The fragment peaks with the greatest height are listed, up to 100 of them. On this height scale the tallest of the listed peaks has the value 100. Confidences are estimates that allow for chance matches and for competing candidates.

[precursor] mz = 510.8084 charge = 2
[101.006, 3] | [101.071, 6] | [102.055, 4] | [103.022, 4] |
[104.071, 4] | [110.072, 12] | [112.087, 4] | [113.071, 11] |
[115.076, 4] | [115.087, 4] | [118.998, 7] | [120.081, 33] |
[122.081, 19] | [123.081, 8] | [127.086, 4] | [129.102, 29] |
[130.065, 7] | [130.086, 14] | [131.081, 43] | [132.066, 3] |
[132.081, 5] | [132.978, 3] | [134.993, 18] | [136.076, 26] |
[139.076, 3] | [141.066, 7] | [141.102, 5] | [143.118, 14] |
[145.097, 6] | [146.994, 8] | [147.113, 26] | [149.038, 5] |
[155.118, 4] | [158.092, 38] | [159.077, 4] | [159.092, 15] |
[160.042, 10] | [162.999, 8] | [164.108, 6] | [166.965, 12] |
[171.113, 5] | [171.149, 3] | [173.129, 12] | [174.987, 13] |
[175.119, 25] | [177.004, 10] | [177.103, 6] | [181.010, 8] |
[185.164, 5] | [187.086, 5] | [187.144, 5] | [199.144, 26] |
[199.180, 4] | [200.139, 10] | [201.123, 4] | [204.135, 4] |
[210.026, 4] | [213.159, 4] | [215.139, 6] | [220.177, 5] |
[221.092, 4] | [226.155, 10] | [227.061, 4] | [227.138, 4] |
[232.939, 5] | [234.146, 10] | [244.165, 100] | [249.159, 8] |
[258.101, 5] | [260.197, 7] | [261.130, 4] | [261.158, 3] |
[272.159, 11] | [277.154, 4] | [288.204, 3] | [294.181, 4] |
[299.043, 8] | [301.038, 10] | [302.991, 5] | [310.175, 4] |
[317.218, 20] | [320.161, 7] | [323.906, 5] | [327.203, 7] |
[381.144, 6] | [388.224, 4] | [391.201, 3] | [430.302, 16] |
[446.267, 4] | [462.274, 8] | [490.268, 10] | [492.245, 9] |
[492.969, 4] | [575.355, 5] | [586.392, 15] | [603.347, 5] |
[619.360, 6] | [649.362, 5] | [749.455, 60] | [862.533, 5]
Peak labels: y1-H2O (129.10), y1-NH3 (130.09), a1 (131.08), Imm-Y (136.08), y1 (147.11), b1 (159.08), a2 (244.17), y2 (260.20), b2 (272.16), y3 (317.22), int. YGV (320.16), int. GVLG (327.20), y4 (430.30), b4 (492.25), y6 (586.39), y7 (749.46), y8 (862.53)
Top hit: (cam)-TIYGVLGIK
Posterior probability: 90%
Also possible: n/a
Formula: C48H81N11O13; Calculated monoisotopic mass: 1019.6015 Da; Error: +0.7 ppm; Intensity explained: 39%; Bond coverage: 8 of 8; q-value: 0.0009; Protein: Small ribosomal subunit protein uS3c (rps3, P56798); Protein positions: 202-210; Species: Arabidopsis thaliana; Order taken from the database: none

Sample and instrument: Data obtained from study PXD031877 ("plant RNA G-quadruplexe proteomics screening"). Species sampled: Arabidopsis thaliana. Biotin-RNA bound to streptavidin beads, pull-down from 7-day-old seedling lysate, elution by boiling in SDS loading buffer, SDS-PAGE, LC-MS/MS (Q Exactive HF-X), spectral counting. Experimental condition: material: 7-day-old seedling lysate. Digestion: trypsin. Source instrument: Q Exactive HF-X.